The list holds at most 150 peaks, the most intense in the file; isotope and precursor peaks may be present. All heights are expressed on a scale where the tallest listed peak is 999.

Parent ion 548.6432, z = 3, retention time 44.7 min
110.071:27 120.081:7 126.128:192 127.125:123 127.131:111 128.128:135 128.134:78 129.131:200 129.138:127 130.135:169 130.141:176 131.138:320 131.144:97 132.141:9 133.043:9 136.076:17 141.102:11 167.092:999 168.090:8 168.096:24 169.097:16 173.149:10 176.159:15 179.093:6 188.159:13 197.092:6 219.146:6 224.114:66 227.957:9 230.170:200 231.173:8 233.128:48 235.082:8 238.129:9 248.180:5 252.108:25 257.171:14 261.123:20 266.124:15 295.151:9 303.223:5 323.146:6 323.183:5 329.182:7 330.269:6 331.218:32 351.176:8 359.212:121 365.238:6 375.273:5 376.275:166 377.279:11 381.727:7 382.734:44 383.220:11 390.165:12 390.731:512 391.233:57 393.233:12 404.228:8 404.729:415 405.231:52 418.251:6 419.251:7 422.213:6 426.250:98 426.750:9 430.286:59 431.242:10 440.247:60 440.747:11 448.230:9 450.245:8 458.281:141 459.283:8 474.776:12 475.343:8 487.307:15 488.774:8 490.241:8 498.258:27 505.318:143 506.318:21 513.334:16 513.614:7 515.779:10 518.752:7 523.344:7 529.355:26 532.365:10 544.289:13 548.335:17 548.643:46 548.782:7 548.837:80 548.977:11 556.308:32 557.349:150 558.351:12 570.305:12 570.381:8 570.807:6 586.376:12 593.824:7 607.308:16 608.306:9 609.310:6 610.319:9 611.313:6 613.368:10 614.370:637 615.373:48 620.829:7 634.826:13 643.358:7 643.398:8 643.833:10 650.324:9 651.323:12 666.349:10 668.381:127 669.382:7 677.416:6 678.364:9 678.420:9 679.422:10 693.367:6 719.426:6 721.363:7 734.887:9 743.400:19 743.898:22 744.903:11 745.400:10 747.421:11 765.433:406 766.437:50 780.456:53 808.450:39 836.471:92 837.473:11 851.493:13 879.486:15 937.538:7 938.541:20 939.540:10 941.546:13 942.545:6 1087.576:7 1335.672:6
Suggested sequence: [TMT6plex]-EVVGH[Carbamidomethyl]APYEK[TMT6plex] (0.90)
Molecular formula: C69[13C]8H120N16[15N]2O21; Share of listed intensity explained: 68%
Identified fragments:
imm. H: 110.071
reporter: 126.128
reporter: 127.125
reporter: 127.131
reporter: 128.128
reporter: 128.134
reporter: 129.131
reporter: 129.138
reporter: 130.135
reporter: 130.141
reporter: 131.138
reporter: 131.144
reporter 13C: 132.141
imm. Y: 136.076
int(AP-CO): 141.102
int(AP): 169.097
int(GH[Carbamidomethyl]-CO): 224.114
cleaved tag: 230.170
cleaved tag 13C: 231.173
int(PY-CO): 233.128
int(H[Carbamidomethyl]A-CO): 238.129
int(GH[Carbamidomethyl]): 252.108
int(PY): 261.123
int(H[Carbamidomethyl]A): 266.124
int(GH[Carbamidomethyl]A): 323.146
a1: 331.218
int(VGH[Carbamidomethyl]): 351.176
b1: 359.212
y1: 376.275
y1 13C: 377.279
y4++: 383.220
int(PYE): 390.165
b5++: 404.729
b5++ 13C: 405.231
int(VGH[Carbamidomethyl]A): 422.213
a2: 430.286
b6-H2O++: 431.242
b6++: 440.247
b6++ 13C: 440.747
int(VVGH[Carbamidomethyl]): 450.245
b2: 458.281
b2 13C: 459.283
y2-H2O: 487.307
b7++: 488.774
y2: 505.318
y2 13C: 506.318
y6++: 515.779
a3: 529.355
y7++: 544.289
prec+++: 548.643
prec+++ 13C: 548.977
b3: 557.349
b3 13C: 558.351
b8++: 570.305
b8++ 13C: 570.807
a4: 586.376
y8++: 593.824
b4: 614.370
b4 13C: 615.373
b9++: 634.826
y9++: 643.358
y3: 668.381
y3 13C: 669.382
y4-H2O: 747.421
y4: 765.433
y4 13C: 766.437
a5: 780.456
b5: 808.450
y5: 836.471
y5 13C: 837.473
a6: 851.493
b6: 879.486
y7: 1087.576

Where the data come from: Organism of origin: Drosophila melanogaster. Sample conditions: material: embryos; time: 18-24 h after egg laying; extract: anti-HA immunoprecipitation; mixed conditions: BRWD3-HA IP and Oregon-R control IP, 3 replicates each. The proteins underwent trypsin digestion. Fragmentation by HCD; spectra measured on Orbitrap Fusion.